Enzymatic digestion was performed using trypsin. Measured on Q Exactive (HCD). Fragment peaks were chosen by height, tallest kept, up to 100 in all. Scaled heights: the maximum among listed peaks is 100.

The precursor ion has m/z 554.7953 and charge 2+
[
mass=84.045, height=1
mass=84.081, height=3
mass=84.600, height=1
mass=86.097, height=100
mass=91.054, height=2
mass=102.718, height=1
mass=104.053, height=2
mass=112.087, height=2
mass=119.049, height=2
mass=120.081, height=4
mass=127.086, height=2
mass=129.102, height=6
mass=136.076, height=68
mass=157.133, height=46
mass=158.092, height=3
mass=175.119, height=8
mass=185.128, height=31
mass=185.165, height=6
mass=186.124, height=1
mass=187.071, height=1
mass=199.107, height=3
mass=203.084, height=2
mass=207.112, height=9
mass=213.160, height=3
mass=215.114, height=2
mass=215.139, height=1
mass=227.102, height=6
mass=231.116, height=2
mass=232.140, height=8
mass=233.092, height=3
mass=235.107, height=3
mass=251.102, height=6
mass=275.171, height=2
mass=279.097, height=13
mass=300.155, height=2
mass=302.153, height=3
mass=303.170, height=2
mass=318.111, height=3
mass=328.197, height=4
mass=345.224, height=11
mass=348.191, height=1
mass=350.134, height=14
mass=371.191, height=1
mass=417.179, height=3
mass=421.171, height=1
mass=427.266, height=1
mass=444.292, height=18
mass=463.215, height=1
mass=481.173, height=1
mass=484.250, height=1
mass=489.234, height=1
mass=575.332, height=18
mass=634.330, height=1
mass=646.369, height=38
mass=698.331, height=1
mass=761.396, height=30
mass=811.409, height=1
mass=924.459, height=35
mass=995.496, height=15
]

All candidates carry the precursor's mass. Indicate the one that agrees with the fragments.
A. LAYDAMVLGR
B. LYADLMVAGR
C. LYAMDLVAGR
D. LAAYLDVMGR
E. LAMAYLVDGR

Choice A (LAYDAMVLGR). Matching the b and y ions to the spectrum gives 12 for A, 7 for B, 5 for C, 5 for D and 5 for E.

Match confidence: 0.99
Fragment annotation:
* 86.097 = imm. L/I
* 104.053 = imm. M
* 112.087 = imm. R-NH3
* 136.076 = imm. Y
* 157.133 = a2
* 158.092 = y1-NH3
* 175.119 = y1
* 185.128 = b2
* 185.165 = internal VL-CO
* 187.071 = internal DA
* 203.084 = internal AM
* 207.112 = internal AY-CO
* 213.160 = internal VL
* 215.114 = y2-NH3
* 231.116 = internal MV
* 232.140 = y2
* 235.107 = internal AY
* 251.102 = internal YD-CO
* 279.097 = internal YD
* 302.153 = internal AMV
* 318.111 = internal DAM
* 328.197 = y3-NH3
* 345.224 = y3
* 348.191 = b3
* 350.134 = internal AYD
* 417.179 = internal DAMV
* 421.171 = internal AYDA
* 427.266 = y4-NH3
* 444.292 = y4
* 463.215 = b4
* 481.173 = internal YDAM
* 575.332 = y5
* 646.369 = y6
* 761.396 = y7
* 924.459 = y8
* 995.496 = y9